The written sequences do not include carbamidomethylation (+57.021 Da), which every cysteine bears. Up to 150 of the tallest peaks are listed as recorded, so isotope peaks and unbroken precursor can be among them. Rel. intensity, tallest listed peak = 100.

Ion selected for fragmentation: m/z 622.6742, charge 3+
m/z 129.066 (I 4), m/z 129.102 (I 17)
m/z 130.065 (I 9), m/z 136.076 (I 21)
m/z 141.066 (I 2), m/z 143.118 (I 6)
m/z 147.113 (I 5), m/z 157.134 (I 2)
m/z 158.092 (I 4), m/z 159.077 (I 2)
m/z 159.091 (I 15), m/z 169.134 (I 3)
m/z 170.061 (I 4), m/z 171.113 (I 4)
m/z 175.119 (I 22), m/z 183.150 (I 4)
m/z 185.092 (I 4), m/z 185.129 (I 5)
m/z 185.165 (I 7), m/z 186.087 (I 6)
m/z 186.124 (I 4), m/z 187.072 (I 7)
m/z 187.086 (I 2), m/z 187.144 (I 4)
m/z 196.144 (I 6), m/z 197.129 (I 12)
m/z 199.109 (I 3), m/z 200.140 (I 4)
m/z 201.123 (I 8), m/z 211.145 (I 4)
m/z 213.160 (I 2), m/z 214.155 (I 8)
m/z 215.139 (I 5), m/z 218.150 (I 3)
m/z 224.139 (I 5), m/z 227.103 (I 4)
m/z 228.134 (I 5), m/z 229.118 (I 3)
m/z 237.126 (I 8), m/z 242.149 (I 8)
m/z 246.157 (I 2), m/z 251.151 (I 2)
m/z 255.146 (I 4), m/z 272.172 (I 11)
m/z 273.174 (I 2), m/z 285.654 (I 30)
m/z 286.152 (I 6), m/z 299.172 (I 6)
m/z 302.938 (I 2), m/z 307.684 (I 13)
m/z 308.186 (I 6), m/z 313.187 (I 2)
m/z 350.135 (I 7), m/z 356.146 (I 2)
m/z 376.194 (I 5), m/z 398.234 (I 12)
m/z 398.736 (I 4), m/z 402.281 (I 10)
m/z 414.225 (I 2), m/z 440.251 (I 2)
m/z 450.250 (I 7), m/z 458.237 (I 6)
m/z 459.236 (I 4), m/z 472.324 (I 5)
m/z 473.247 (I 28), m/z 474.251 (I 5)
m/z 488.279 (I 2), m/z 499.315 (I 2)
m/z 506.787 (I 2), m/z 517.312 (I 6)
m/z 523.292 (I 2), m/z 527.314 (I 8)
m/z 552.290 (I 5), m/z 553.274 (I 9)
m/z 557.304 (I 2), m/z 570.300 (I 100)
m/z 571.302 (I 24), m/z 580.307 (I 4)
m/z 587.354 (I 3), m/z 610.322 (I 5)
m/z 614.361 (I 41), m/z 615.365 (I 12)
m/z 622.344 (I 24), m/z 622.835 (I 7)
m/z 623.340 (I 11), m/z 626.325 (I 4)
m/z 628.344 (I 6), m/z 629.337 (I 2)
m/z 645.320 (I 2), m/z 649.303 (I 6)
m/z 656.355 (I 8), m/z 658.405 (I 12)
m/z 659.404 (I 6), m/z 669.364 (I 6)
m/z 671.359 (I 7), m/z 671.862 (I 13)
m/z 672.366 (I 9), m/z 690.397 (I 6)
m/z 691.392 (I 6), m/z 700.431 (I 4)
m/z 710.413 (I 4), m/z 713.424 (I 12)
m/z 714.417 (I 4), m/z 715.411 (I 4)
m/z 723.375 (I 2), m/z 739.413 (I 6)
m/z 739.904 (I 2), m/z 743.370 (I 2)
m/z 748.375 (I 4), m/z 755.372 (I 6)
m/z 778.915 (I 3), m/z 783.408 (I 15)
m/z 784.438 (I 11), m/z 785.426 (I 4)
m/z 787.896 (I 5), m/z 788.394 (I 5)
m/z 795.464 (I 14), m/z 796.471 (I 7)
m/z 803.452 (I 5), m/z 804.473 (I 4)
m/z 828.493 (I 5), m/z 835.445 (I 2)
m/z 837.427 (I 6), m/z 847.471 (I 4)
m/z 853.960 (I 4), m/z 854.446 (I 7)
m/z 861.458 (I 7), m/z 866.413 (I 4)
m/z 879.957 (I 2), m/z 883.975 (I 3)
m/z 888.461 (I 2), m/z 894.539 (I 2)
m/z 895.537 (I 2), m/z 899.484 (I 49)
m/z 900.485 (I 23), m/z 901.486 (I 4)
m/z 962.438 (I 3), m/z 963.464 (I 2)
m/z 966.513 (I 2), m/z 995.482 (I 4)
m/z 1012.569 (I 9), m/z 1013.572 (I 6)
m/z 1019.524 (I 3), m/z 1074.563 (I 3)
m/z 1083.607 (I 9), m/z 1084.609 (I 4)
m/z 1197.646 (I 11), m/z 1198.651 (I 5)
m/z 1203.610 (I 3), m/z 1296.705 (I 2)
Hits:
* KGLDSLVADIANVPPGGSR: 99%
Modified residues: none | Calculated monoisotopic mass: 1865.0007 Da | Error: +0.1 ppm | Explained intensity: 45% | Bonds covered: 10 of 18 | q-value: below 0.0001 | Protein: Probable cytosol aminopeptidase (pepA, Q0RFF5) | Protein's organism: Frankia alni
Peak annotations: 570.30 y6, 899.48 b9, 285.65 y6^2+, 473.25 y5, 571.30 y6 13C, 900.49 b9 13C, 175.12 y1, 783.41 y8, 197.13 internal VP, 713.42 b7, 1197.65 b12, 1012.57 b10, 553.27 y6-17, 1083.61 b11, 201.12 internal SL, 237.13 y5^2+, 185.17 internal LV-28, 854.45 y9, 187.07 internal AD, 450.25 b9^2+, 669.36 y7, 1013.57 b10 13C, 286.15 y6^2+ 13C, 143.12 internal GL-28, 837.43 y9-17, 299.17 internal IAN, 186.09 internal AN, 185.13 internal IA, 552.29 y6-18, 1198.65 b12 13C, 376.19 y4, 474.25 y5 13C, 901.49 b9 13C2, 1084.61 b11 13C, 158.09 y1-17, 186.12 b2, 171.11 internal GL, 169.13 internal VP-28, 229.12 internal LD, 199.11 b4-17^2+, 159.08 internal AD-28, 1296.71 b13, 213.16 internal LV, 157.13 internal IA-28, 506.79 b10^2+

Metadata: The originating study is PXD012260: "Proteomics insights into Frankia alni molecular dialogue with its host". Source organism: Frankia alni ACN14a. Sample details: strain: ACN14a. The digest was prepared with trypsin. The data come from Q Exactive.